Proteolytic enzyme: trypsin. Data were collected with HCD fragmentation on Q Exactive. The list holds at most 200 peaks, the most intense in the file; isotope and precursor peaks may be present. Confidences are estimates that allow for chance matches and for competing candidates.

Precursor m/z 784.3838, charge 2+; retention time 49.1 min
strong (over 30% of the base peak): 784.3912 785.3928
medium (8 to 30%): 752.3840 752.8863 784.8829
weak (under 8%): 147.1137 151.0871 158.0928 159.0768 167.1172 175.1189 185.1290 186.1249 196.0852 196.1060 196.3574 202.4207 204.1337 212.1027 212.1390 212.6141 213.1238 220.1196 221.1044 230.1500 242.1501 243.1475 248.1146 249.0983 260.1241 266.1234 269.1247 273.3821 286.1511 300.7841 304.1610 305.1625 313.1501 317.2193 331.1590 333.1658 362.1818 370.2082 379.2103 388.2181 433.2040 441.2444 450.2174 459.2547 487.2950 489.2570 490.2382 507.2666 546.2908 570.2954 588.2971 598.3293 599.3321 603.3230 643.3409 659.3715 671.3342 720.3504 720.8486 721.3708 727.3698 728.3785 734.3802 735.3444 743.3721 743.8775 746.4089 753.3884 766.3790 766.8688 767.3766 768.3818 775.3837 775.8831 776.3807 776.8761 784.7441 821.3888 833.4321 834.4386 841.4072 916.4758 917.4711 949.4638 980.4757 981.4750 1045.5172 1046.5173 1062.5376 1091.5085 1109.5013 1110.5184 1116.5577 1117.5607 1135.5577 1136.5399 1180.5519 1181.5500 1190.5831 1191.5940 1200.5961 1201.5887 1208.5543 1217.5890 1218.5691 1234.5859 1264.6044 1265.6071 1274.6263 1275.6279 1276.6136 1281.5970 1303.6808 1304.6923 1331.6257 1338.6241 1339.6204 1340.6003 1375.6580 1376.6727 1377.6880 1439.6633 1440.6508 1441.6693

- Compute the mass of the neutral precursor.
  1566.753 Da = 2 × (m/z − 1.00728).

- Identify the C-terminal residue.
  It is arginine (R).

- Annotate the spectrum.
  158.0928 -> y1-NH3 | 159.0768 -> int. TG | 175.1189 -> y1 | 212.1390 -> b2-H2O | 213.1238 -> b2-NH3 | 230.1500 -> b2 | 260.1241 -> int. TGT | 286.1511 -> y2-H2O | 304.1610 -> y2 | 305.1625 -> y2 iso1 | 331.1590 -> int. TGTA | 370.2082 -> b4-H2O | 388.2181 -> b4 | 433.2040 -> y3 | 441.2444 -> b5-H2O | 459.2547 -> b5 | 546.2908 -> y4 | 570.2954 -> b6-H2O | 588.2971 -> b6 | 659.3715 -> y5 | 671.3342 -> b7-CH4SO | 735.3444 -> b7 | 746.4089 -> y6 | 752.3840 -> precursor-CH4SO^2 | 752.8863 -> precursor-CH4SO^2 iso1 | 753.3884 -> precursor-CH4SO^2 iso2 | 775.3837 -> precursor-H2O^2 | 775.8831 -> precursor-H2O^2 iso1 | 776.3807 -> precursor-H2O^2 iso2 | 776.8761 -> precursor-H2O^2 iso3 | 833.4321 -> y7 | 834.4386 -> y7 iso1 | 916.4758 -> y8-CH4SO | 917.4711 -> y8-CH4SO iso1 | 980.4757 -> y8 | 981.4750 -> y8 iso1 | 1045.5172 -> y9-CH4SO | 1046.5173 -> y9-CH4SO iso1 | 1091.5085 -> y9-H2O | 1109.5013 -> y9 | 1116.5577 -> y10-CH4SO | 1117.5607 -> y10-CH4SO iso1 | 1135.5577 -> b11 | 1180.5519 -> y10 | 1181.5500 -> y10 iso1 | 1264.6044 -> b12 | 1265.6071 -> b12 iso1 | 1274.6263 -> y12-CH4SO | 1275.6279 -> y12-CH4SO iso1 | 1281.5970 -> y11 | 1338.6241 -> y12 | 1339.6204 -> y12 iso1 | 1375.6580 -> b13-H2O | 1376.6727 -> b13-H2O iso1 | 1377.6880 -> b13-H2O iso2 | 1439.6633 -> y13

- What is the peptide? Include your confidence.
  KTGTAEM(ox)SSILEER [0.99]